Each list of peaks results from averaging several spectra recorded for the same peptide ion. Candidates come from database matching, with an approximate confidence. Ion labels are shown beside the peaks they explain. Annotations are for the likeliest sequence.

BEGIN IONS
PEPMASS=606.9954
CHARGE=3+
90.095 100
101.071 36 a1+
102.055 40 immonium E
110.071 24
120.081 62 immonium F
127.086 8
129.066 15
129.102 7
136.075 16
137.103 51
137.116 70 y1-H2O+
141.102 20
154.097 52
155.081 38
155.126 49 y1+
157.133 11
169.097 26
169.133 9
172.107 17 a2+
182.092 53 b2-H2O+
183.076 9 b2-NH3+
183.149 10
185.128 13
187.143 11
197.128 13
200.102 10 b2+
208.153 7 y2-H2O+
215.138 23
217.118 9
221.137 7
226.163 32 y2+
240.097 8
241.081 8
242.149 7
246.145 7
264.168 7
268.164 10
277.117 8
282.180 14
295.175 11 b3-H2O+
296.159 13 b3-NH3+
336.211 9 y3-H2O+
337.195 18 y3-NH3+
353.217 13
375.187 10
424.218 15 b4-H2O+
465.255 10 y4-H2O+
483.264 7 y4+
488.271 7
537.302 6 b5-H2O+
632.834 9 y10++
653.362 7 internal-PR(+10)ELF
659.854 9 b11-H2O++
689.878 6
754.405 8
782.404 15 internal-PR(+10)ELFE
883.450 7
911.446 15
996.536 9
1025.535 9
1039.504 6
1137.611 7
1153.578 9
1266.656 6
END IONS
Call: QALELPR(+10)ELFEEQAK(+8), probability 0.90
Calculated monoisotopic mass: 1817.9642 Da
Explained intensity: 44%
Protein: Trigger factor (tig, P0A850)
Species: Escherichia coli

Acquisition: The sample comes from Escherichia coli. Ion dissociation was performed by HCD.